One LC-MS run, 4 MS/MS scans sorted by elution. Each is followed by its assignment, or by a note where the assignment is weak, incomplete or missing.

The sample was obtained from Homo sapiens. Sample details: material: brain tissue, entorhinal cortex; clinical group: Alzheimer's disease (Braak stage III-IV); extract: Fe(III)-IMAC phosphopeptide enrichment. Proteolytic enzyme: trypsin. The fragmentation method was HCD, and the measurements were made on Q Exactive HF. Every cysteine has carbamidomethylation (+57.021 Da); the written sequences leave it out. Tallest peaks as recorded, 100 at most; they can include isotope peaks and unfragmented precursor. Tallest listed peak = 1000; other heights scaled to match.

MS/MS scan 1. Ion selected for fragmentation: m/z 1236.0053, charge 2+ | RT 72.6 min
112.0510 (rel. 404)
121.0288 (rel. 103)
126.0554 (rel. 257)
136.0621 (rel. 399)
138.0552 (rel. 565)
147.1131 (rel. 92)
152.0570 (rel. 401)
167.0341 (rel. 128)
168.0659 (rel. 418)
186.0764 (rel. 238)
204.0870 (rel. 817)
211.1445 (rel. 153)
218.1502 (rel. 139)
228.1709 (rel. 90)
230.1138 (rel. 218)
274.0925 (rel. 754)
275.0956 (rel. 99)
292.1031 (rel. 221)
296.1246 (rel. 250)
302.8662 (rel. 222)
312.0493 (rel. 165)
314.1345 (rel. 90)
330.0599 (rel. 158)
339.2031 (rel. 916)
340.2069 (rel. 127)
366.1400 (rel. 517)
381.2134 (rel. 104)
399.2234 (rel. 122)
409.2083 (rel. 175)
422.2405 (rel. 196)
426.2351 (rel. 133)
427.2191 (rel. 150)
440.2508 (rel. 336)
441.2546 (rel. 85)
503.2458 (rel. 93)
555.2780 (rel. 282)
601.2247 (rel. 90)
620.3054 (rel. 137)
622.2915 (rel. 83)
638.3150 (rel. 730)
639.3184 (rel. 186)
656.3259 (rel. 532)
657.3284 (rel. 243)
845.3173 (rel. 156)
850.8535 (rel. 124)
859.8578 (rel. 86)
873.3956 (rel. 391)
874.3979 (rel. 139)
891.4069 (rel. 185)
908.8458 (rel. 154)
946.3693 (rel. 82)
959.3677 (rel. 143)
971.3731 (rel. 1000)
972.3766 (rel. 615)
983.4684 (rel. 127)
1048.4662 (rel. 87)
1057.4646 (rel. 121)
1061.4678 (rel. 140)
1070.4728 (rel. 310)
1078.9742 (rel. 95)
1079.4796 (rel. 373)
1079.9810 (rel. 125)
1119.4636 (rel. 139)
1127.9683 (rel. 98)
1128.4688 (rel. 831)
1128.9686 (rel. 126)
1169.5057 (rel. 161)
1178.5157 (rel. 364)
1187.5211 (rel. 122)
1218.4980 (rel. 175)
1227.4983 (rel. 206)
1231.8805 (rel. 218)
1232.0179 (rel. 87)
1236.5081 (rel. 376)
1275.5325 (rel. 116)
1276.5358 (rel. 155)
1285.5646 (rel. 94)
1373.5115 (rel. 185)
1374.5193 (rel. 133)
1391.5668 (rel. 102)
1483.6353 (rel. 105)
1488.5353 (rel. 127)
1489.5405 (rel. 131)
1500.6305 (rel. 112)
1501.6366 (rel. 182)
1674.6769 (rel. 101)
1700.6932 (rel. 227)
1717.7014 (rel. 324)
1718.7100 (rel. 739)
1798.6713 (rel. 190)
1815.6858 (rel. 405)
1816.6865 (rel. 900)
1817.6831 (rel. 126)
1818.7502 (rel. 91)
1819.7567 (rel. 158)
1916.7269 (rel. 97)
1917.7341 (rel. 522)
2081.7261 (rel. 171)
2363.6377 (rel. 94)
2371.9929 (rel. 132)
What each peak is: y1 at 147.1131, y2 at 218.1502, b3-H2O at 296.1246, b3 at 314.1345, PLQ internal at 339.2031, PLQ internal 13C at 340.2069, a4 at 399.2234, b4-H2O at 409.2083, SPLQ internal at 426.2351, b4 at 427.2191, PLQT internal at 440.2508, PLQT internal 13C at 441.2546, y5-H3PO4 at 503.2458, b5 at 555.2780, y5 at 601.2247, b6-H2O at 638.3150, b6-H2O 13C at 639.3184, b6 at 656.3259, b6 13C at 657.3284, y9-H3PO4 at 873.3956, y9-H3PO4 13C at 874.3979, y9 at 971.3731, y9 13C at 972.3766, b9 at 983.4684, y21-H3PO4++ at 1078.9742, y21-NH3++ at 1119.4636, y21++ at 1127.9683, precursor-NH3++ at 1227.4983, y13-H3PO4 at 1275.5325, y13-H3PO4 13C at 1276.5358, y13 at 1373.5115, y13 13C at 1374.5193, y14 at 1488.5353, y14 13C at 1489.5405, b14 at 1500.6305, b14 13C at 1501.6366, y17-H3PO4 at 1717.7014, y17-NH3 at 1798.6713, y17 at 1815.6858, y18-H3PO4 at 1818.7502, y18-H3PO4 13C at 1819.7567, y18 at 1916.7269
Candidate peptides:
1. ESPLQTPTEDGSEEPGSETS[Phospho]DAK	60%
2. ESPLQTPTEDGSEEPGSET[Phospho]SDAK	35%
These differ only in where the modification sits.
Species: Homo sapiens

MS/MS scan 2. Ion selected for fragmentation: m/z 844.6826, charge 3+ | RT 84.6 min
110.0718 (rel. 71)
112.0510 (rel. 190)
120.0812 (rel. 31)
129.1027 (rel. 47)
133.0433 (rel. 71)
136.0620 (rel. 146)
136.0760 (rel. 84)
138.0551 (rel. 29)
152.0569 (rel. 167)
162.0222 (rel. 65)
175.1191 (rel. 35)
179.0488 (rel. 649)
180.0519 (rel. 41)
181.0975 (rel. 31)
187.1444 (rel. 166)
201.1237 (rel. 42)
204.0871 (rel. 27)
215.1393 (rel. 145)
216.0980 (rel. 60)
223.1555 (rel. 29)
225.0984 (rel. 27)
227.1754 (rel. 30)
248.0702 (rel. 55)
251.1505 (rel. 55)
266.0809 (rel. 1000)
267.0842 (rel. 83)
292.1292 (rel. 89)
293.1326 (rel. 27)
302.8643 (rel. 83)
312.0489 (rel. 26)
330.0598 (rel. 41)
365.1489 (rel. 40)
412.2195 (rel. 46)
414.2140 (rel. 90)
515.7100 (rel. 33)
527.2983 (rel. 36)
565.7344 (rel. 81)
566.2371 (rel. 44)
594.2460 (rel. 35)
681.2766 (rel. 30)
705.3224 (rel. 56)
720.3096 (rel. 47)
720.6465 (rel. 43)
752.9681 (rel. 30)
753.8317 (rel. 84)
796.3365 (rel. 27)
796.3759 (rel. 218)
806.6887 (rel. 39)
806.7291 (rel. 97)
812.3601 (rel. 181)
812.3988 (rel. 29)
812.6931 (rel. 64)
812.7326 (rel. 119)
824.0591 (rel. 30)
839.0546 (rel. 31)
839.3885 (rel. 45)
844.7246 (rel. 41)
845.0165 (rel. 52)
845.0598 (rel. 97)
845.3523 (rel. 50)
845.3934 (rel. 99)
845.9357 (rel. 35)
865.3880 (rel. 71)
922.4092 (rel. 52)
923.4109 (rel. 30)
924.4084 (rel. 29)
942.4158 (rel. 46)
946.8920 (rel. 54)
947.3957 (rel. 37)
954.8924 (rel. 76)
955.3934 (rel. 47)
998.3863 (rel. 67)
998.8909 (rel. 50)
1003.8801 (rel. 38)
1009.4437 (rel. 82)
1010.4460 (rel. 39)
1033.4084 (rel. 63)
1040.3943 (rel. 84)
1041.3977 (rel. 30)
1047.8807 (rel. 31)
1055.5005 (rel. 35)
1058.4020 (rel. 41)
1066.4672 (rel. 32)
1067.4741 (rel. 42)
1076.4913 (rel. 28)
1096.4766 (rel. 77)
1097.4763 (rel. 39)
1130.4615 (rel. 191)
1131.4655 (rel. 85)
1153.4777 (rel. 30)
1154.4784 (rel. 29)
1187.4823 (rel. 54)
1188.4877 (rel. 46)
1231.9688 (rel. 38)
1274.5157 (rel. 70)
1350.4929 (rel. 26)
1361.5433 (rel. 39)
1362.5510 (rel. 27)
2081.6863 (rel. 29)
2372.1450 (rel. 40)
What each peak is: Imm-H at 110.0718, Imm-C(cam) at 133.0433, y1 at 179.0488, y1 13C at 180.0519, a2 at 187.1444, LS internal at 201.1237, b2 at 215.1393, QS internal at 216.0980, y2-H2O at 248.0702, y2 at 266.0809, y2 13C at 267.0842, y3 at 365.1489, b4-H3PO4 at 412.2195, y10++ at 565.7344, y10++ 13C at 566.2371, y11++ at 594.2460, y13++ at 681.2766, y9 at 1033.4084, b10-H2O at 1040.3943, b10-H2O 13C at 1041.3977, b10 at 1058.4020, y10-CH4SO at 1066.4672, y10-CH4SO 13C at 1067.4741, y10 at 1130.4615, y10 13C at 1131.4655, b11-H2O at 1153.4777, b11-H2O 13C at 1154.4784, y11 at 1187.4823, y11 13C at 1188.4877, y12 at 1274.5157, y13 at 1361.5433, y13 13C at 1362.5510
Candidate peptides:
1. TLS[Phospho]QSSESGTLSSGPPGHTM[Oxidation]EVSC	25%
2. TLSQSSES[Phospho]GTLSSGPPGHTM[Oxidation]EVSC	25%
3. TLSQS[Phospho]SESGTLSSGPPGHTM[Oxidation]EVSC	20%
4. TLSQSS[Phospho]ESGTLSSGPPGHTM[Oxidation]EVSC	20%
These differ only in where the modification sits.
Species: Homo sapiens

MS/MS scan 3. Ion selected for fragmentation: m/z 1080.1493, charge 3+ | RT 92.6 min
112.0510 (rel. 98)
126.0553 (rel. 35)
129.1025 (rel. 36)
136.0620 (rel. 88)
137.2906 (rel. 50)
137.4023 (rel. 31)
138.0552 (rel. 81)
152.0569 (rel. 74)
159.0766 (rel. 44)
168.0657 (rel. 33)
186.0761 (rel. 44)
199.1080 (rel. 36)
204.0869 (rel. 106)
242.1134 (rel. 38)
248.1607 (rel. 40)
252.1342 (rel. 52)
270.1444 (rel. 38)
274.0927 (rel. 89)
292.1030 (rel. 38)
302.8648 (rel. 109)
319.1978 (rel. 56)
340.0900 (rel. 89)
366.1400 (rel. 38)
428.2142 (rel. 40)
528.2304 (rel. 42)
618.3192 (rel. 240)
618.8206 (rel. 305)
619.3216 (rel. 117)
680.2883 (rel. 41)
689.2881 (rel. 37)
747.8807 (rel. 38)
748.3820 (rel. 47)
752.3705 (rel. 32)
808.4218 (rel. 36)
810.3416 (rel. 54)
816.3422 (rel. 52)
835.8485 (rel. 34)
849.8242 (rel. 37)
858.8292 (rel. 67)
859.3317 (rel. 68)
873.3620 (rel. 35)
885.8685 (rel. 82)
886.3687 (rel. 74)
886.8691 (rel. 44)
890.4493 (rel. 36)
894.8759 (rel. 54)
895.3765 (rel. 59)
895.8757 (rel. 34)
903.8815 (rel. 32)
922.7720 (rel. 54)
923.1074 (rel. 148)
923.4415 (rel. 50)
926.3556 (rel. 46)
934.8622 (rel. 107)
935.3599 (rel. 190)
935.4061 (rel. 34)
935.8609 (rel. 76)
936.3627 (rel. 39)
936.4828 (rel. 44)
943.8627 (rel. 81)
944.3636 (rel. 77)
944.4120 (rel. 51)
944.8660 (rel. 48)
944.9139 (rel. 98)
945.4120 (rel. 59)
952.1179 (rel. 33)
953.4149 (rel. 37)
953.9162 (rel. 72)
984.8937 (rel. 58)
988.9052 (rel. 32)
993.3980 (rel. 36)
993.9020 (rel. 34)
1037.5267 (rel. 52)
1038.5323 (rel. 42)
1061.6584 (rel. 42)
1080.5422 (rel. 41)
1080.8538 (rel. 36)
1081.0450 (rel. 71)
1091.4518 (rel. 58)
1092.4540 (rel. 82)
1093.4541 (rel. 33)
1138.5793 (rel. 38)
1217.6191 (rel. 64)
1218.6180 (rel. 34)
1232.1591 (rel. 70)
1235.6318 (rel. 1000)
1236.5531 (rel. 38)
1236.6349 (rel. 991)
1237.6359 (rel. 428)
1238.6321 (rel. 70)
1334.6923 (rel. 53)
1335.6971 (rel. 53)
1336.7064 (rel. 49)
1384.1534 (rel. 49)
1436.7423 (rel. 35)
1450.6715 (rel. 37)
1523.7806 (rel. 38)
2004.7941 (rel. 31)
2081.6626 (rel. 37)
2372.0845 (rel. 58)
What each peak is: y1-H2O at 129.1025, b2 at 159.0766, b3-H3PO4 at 242.1134, y2 at 248.1607, PAT-H2O internal at 252.1342, PAT internal at 270.1444, y3 at 319.1978, b3 at 340.0900, PTTQ internal at 428.2142, PATEE internal at 528.2304, y12++ at 618.3192, y12++ 13C at 618.8206, y12++ 13C2 at 619.3216, y8 at 808.4218, b16-H2O++ at 849.8242, b16++ at 858.8292, b16++ 13C at 859.3317, b18-H3PO4++ at 903.8815, y9 at 936.4828, b18-H2O++ at 943.8627, b18-H2O++ 13C at 944.3636, b18-H2O++ 13C2 at 944.8660, b19-H3PO4++ at 953.4149, b19-H3PO4++ 13C at 953.9162, b19-H2O++ at 993.3980, b19-H2O++ 13C at 993.9020, y10 at 1037.5267, y10 13C at 1038.5323, b11-H3PO4 at 1091.4518, b21-H2O++ at 1092.4540, y11 at 1138.5793, y12-H2O at 1217.6191, y12-H2O 13C at 1218.6180, y12 at 1235.6318, y12 13C at 1236.6349, y12 13C2 at 1237.6359, y12 13C3 at 1238.6321, y13 at 1334.6923, y13 13C at 1335.6971, y13 13C2 at 1336.7064
Candidate peptides:
1. SAT[Phospho]PATDGRAT[Phospho]PATEESTVPTTQSSAMLATK	60%
2. SATPAT[Phospho]DGRAT[Phospho]PATEESTVPTTQSSAMLATK	10%
3. S[Phospho]ATPATDGRAT[Phospho]PATEESTVPTTQSSAMLATK	5%
4. SAT[Phospho]PATDGRATPAT[Phospho]EESTVPTTQSSAMLATK	5%
These differ only in where the modification sits.
Species: Homo sapiens

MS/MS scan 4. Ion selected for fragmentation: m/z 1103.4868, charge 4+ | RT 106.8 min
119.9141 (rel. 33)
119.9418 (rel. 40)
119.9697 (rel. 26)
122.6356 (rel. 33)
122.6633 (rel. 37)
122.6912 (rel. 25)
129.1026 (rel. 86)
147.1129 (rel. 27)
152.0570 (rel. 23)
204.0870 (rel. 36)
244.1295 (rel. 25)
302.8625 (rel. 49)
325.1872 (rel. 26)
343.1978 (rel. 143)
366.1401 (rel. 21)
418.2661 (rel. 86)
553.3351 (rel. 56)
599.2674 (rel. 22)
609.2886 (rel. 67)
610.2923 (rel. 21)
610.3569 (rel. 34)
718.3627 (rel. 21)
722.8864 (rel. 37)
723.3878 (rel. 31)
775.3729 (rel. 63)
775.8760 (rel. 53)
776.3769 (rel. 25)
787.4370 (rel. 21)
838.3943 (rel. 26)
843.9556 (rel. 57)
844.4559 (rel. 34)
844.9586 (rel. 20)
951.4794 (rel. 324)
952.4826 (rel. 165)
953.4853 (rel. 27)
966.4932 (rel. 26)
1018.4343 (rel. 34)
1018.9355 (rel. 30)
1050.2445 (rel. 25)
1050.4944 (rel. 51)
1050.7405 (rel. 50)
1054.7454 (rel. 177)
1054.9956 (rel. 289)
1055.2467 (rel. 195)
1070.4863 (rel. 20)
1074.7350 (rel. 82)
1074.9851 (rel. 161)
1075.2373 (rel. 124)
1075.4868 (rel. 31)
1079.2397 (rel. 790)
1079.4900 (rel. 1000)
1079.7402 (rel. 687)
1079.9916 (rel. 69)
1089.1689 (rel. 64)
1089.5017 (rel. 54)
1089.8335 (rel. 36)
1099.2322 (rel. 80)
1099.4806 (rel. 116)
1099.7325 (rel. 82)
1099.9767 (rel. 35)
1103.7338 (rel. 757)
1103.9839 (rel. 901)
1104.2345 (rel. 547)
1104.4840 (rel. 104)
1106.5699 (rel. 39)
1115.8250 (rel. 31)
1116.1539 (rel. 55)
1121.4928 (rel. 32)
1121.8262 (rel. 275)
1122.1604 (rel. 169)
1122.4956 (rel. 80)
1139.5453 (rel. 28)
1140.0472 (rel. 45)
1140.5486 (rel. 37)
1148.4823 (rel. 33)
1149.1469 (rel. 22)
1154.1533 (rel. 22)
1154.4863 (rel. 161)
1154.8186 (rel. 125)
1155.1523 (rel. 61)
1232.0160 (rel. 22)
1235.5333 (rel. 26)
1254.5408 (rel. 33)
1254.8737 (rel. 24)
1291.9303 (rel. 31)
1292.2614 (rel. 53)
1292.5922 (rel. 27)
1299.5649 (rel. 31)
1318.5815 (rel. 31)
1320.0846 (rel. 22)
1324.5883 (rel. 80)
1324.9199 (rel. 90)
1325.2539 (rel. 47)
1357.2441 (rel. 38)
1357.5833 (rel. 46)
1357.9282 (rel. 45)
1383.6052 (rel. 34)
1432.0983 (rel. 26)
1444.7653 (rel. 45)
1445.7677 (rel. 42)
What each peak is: y1-H2O at 129.1026, y1 at 147.1129, b2 at 244.1295, b3-H2O at 325.1872, b3 at 343.1978, y4 at 418.2661, b5 at 553.3351, PKEED internal at 599.2674, PLGPED internal at 609.2886, PLGPED internal 13C at 610.2923, b6 at 610.3569, y14++ at 722.8864, y14++ 13C at 723.3878, b14++ at 775.3729, b14++ 13C at 775.8760, b14++ 13C2 at 776.3769, b16-H3PO4++ at 838.3943, y16++ at 843.9556, y16++ 13C at 844.4559, y16++ 13C2 at 844.9586, b9 at 951.4794, b9 13C at 952.4826, b9 13C2 at 953.4853, b18++ at 1018.4343, b18++ 13C at 1018.9355, precursor-NH3++++ at 1099.2322, precursor-NH3++++ 13C at 1099.4806, precursor-NH3++++ 13C2 at 1099.7325, precursor-NH3++++ 13C3 at 1099.9767, y11 at 1106.5699, y21-H3PO4++ at 1139.5453, y21-H3PO4++ 13C at 1140.0472, y21-H3PO4++ 13C2 at 1140.5486, y30+++ at 1154.1533, y14 at 1444.7653, y14 13C at 1445.7677
Candidate peptides:
1. KDVPLGPEDPKEEDGS[Phospho]FDYS[Phospho]DEDNKPLQGSQTSLDGTIK	80%
2. KDVPLGPEDPKEEDGS[Phospho]FDY[Phospho]SDEDNKPLQGSQTSLDGTIK	5%
These differ only in where the modification sits.
Species: Homo sapiens